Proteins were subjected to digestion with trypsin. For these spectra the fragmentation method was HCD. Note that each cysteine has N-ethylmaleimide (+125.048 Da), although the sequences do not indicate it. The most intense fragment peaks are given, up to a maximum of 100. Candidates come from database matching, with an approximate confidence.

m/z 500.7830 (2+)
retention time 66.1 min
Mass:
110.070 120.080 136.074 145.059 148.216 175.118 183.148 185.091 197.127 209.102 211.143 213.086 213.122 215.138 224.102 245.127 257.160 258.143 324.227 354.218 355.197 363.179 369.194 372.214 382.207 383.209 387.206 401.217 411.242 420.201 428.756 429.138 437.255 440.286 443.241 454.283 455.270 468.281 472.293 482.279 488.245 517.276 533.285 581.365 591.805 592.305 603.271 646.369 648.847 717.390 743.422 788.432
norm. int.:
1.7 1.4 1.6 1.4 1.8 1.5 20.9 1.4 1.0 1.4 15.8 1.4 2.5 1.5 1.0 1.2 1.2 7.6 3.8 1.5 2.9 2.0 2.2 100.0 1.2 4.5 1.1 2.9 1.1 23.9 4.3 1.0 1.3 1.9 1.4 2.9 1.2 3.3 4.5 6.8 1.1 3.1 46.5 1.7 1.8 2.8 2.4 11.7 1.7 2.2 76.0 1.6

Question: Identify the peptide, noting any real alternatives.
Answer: SGLPIIGMGR (confident, 99%)

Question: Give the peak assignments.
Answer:
145.059  b2
175.118  y1
183.148  internal LP-CO
211.143  internal LP
258.143  b3
324.227  internal LPI
355.197  b4
363.179  y3
372.214  y7²⁺
420.201  y4
428.756  y8²⁺
440.286  a5
468.281  b5
533.285  y5
581.365  b6
646.369  y6
743.422  y7